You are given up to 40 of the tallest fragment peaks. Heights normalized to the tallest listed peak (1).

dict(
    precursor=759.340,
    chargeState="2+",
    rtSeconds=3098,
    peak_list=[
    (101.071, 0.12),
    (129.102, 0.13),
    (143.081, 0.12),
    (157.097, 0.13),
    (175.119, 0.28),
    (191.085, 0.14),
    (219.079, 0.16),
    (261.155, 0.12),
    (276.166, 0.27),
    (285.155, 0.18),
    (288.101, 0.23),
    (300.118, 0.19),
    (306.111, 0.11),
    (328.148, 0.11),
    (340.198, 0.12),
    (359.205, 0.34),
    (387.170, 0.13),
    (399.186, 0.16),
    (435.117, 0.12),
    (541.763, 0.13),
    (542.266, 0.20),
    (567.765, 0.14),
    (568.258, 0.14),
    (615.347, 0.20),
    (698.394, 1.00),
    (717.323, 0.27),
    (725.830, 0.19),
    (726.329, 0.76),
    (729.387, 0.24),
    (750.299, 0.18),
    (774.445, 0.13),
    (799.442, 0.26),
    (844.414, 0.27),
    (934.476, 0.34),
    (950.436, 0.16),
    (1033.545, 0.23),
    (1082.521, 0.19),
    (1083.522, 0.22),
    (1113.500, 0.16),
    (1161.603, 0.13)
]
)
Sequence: SMSVYC(triox)TPNKPSR
Est. probability: 90%
Chemical formula: C61H100N18O23S2 | Monoisotopic mass: 1516.6650 Da | Share of listed intensity explained: 36% | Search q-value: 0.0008 | Organism: Mus musculus | Neutral mass: 1516.665 Da | Order not shown by the fragments: S1-M2, P8-K10, P11-S12
Assignments:
175.119	y1
191.085	a2
219.079	b2
288.101	b3-H2O
306.111	b3
340.198	internal PNK
359.205	y3
387.170	b4-H2O
698.394	y6
799.442	y7
950.436	y8
1113.500	y9

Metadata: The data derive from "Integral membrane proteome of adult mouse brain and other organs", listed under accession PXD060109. Material from Mus musculus was analysed. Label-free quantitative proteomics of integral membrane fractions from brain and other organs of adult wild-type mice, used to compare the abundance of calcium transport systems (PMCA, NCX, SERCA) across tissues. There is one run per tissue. Recorded for this sample: genotype: wild type; material: forebrain; extract: integral membrane fraction (carbonate-extracted); time: adult. Proteins were subjected to digestion with trypsin.